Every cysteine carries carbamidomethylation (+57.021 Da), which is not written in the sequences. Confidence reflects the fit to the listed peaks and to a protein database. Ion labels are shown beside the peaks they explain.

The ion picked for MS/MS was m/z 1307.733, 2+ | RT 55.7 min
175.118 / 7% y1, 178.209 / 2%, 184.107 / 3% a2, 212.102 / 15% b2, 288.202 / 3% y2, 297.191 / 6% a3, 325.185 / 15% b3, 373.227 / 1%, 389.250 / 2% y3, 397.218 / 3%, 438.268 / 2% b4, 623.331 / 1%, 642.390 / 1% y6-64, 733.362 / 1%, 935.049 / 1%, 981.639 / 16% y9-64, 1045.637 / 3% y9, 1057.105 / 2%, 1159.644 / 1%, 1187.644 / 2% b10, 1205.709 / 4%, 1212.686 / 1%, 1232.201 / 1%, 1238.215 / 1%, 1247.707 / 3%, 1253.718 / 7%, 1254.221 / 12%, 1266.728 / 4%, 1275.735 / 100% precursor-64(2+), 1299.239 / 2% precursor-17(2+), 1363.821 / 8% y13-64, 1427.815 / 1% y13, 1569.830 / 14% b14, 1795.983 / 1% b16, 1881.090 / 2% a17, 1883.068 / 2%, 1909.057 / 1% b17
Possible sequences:
* [Delta:H(2)C(2)]-NALLPFTFTRPVADILIGIM[Oxidation]TIR [0.35]

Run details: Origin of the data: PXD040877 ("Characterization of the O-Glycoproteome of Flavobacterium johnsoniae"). organism=Flavobacterium johnsoniae UW101. The sample: strain: UW101; material: soluble fraction; extract: SDS-PAGE gel bands, trypsin digest. Digestion: trypsin. Spectra were acquired on Orbitrap Fusion Lumos.